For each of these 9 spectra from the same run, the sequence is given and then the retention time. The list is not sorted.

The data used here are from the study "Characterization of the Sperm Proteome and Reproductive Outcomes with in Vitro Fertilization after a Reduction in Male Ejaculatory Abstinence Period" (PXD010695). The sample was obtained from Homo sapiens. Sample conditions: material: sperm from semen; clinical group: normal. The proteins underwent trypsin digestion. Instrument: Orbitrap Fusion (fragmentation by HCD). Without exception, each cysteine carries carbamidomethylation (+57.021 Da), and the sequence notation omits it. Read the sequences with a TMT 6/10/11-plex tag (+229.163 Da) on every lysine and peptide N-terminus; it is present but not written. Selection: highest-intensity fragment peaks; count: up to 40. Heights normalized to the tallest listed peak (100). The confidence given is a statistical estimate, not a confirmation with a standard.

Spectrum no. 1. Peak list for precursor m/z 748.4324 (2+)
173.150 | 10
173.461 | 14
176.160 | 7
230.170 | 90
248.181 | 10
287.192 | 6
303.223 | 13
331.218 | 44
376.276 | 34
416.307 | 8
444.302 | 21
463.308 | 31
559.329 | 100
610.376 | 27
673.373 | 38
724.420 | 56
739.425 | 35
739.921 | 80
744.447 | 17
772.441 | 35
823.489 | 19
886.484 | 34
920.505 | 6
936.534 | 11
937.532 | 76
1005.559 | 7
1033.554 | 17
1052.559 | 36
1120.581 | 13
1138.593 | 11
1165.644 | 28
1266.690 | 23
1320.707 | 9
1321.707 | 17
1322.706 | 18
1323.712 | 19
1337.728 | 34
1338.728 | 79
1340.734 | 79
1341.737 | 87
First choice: TIDNVNFSK, 99%
Fragment assignments: 230.170 = tag ion; 303.223 = a1; 331.218 = b1; 376.276 = y1; 416.307 = a2; 444.302 = b2; 463.308 = y2; 559.329 = b3; 610.376 = y3; 673.373 = b4; 724.420 = y4; 739.425 = prec-H2O^2+; 739.921 = prec-NH3^2+; 744.447 = a5; 772.441 = b5; 823.489 = y5; 886.484 = b6; 920.505 = y6-NH3; 937.532 = y6; 1005.559 = a7; 1033.554 = b7; 1052.559 = y7; 1120.581 = b8; 1165.644 = y8
Recorded at 22.6 min

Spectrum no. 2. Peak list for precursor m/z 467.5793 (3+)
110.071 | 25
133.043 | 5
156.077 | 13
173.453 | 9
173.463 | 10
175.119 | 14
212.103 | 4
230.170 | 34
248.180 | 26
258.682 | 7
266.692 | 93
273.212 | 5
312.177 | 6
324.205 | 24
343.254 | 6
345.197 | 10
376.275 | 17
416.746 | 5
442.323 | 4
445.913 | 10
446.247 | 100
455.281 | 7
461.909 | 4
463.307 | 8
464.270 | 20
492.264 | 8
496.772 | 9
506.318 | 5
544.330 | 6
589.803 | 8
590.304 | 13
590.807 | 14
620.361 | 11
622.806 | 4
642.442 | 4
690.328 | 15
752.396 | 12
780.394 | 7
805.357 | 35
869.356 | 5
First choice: DFM(ox)DDKR, 98%
Fragment assignments: 175.119 = y1; 230.170 = tag ion; 266.692 = y2^2+; 324.205 = y3^2+; 345.197 = b1; 446.247 = prec-CH4SO^3+; 464.270 = a2; 492.264 = b2; 690.328 = b4-CH4SO; 805.357 = b5-CH4SO; 869.356 = b5
Recorded at 14.6 min

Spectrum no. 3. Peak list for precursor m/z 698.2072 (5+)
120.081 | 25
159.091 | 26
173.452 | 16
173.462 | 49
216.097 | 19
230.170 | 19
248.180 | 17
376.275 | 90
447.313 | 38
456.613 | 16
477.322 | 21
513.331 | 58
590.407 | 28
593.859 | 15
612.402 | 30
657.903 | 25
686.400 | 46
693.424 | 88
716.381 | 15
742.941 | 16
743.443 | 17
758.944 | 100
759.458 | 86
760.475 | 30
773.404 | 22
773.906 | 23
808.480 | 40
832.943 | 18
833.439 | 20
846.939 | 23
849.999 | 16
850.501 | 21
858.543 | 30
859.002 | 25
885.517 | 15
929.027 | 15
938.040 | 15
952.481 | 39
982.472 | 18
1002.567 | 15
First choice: VAILDDKTAMVTASQLGQTNLVFVHK, 99%
Fragment assignments: 120.081 = imm. F; 216.097 = int. SQ; 230.170 = tag ion; 376.275 = y1; 513.331 = y2; 593.859 = y8^2+; 612.402 = y3; 657.903 = b8^2+; 686.400 = y10^2+; 693.424 = b9^2+; 742.941 = y11^2+; 743.443 = y11^2+ iso1; 758.944 = b10^2+; 808.480 = b11^2+; 849.999 = b12-H2O^2+; 850.501 = b12-H2O^2+ iso1; 858.543 = y5; 859.002 = b12^2+; 885.517 = b13-H2O^2+; 929.027 = b14-H2O^2+; 938.040 = b14^2+
Recorded at 32.6 min

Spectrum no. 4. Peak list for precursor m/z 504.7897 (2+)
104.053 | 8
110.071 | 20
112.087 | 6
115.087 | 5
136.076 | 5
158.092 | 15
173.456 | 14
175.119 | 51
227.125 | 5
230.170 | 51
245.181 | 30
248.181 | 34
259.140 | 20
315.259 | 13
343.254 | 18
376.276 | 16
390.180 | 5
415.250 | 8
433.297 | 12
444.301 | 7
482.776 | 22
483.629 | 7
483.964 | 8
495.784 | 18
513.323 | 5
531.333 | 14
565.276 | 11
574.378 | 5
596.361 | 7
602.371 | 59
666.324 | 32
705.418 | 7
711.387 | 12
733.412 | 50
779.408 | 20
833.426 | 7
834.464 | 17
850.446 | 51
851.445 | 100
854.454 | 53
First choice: LTSAMTR, 99%
Fragment assignments: 104.053 = imm. M; 112.087 = imm. R-NH3; 158.092 = y1-NH3; 175.119 = y1; 230.170 = tag ion; 259.140 = y2-NH3; 315.259 = a1; 343.254 = b1; 390.180 = y3-NH3; 444.301 = b2; 495.784 = prec-H2O^2+; 513.323 = b3-H2O; 531.333 = b3; 565.276 = y5; 574.378 = a4; 602.371 = b4; 666.324 = y6; 705.418 = a5; 733.412 = b5; 834.464 = b6
Recorded at 17.2 min

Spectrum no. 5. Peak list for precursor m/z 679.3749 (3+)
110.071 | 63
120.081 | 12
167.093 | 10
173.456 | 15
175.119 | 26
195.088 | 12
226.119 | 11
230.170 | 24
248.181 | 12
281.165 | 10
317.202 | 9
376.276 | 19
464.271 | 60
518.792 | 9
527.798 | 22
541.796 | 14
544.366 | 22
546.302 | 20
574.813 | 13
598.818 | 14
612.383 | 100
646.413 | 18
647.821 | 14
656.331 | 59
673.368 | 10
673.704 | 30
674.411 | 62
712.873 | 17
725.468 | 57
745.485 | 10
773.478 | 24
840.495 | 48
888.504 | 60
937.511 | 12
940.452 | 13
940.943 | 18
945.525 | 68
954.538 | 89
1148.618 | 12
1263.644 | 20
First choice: SFPLVDGHNDLPQVLR, 99%
Fragment assignments: 110.071 = imm. H; 120.081 = imm. F; 167.093 = int. GH-CO; 175.119 = y1; 195.088 = int. GH; 226.119 = int. PQ; 230.170 = tag ion; 317.202 = b1; 464.271 = b2; 541.796 = b8^2+; 546.302 = y9^2+; 574.813 = y10^2+; 598.818 = b9^2+; 612.383 = y5; 646.413 = a4; 647.821 = b10-NH3^2+; 656.331 = b10^2+; 673.368 = prec-H2O^3+; 673.704 = prec-NH3^3+; 674.411 = b4; 712.873 = b11^2+; 725.468 = y6; 745.485 = a5; 773.478 = b5; 840.495 = y7; 888.504 = b6; 937.511 = y8-NH3; 945.525 = b7; 954.538 = y8; 1148.618 = y10; 1263.644 = y11
Recorded at 28.7 min

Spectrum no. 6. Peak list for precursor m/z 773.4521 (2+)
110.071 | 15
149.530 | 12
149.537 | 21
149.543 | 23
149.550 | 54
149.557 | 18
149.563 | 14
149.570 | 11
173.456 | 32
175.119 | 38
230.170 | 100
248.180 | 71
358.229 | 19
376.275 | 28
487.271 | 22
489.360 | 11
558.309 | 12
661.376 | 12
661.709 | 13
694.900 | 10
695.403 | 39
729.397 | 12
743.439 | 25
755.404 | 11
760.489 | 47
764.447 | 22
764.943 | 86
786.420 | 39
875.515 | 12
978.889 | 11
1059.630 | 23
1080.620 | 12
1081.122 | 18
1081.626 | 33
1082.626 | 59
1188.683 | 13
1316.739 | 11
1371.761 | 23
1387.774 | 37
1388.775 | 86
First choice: QEAIDEVKR, 99%
Fragment assignments: 175.119 = y1; 230.170 = tag ion; 358.229 = b1; 487.271 = b2; 558.309 = b3; 760.489 = y4; 764.447 = prec-H2O^2+; 764.943 = prec-NH3^2+; 786.420 = b5; 875.515 = y5; 1059.630 = y7; 1188.683 = y8
Recorded at 16.2 min

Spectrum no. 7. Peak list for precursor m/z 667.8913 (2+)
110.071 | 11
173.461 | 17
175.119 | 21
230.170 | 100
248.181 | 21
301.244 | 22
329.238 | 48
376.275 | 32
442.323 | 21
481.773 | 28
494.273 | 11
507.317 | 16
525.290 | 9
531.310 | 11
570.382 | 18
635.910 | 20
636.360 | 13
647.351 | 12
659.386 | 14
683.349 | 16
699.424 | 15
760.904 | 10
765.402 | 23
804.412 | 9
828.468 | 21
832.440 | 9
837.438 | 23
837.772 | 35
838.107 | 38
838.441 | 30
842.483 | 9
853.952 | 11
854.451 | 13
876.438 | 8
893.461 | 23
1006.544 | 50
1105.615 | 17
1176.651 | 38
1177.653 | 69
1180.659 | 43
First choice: VLQEEMK, 99%
Fragment assignments: 230.170 = tag ion; 301.244 = a1; 329.238 = b1; 376.275 = y1; 442.323 = b2; 507.317 = y2; 570.382 = b3; 636.360 = y3; 699.424 = b4; 765.402 = y4; 828.468 = b5; 876.438 = y5-NH3; 893.461 = y5; 1006.544 = y6
Recorded at 21.4 min

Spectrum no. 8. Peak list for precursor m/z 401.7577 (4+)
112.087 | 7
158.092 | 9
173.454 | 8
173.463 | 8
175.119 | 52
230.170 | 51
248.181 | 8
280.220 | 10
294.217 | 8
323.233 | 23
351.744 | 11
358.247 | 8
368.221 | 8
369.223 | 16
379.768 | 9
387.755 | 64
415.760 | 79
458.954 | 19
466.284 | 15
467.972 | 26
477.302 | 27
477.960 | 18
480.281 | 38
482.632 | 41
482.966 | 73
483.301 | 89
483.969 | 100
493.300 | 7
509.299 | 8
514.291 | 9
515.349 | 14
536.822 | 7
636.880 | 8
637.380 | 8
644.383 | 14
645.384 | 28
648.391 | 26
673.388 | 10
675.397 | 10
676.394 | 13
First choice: KQDELKR, 99%
Fragment assignments: 112.087 = imm. R-NH3; 158.092 = y1-NH3; 175.119 = y1; 230.170 = tag ion; 294.217 = b1^2+; 323.233 = y3^2+; 358.247 = b2^2+; 387.755 = y4^2+; 415.760 = b3^2+; 477.302 = b6^3+; 480.281 = b4^2+; 509.299 = y6^2+; 515.349 = y2-NH3; 536.822 = b5^2+
Recorded at 12.2 min

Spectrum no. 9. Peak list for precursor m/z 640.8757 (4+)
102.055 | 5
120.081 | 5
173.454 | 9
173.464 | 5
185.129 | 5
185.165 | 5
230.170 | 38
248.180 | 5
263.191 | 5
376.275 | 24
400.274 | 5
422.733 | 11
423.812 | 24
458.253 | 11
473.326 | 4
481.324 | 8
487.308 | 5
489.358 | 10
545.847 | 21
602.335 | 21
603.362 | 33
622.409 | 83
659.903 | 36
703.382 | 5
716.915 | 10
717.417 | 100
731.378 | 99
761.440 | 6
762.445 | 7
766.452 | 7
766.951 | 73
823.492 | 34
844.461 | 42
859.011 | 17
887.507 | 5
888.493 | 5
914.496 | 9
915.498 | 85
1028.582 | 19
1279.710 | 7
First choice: GLSDELALVDLDEDKLK, 99%
Fragment assignments: 102.055 = imm. E; 185.129 = int. LA; 230.170 = tag ion; 376.275 = y1; 400.274 = b2; 423.812 = y3^2+; 481.324 = y4^2+; 487.308 = b3; 489.358 = y2; 545.847 = y5^2+; 602.335 = b4; 603.362 = y6^2+; 659.903 = y7^2+; 703.382 = a5; 717.417 = y8^2+; 731.378 = b5; 766.951 = y9^2+; 823.492 = y10^2+; 844.461 = b6; 859.011 = y11^2+; 887.507 = a7; 915.498 = b7; 1028.582 = b8
Recorded at 32.5 min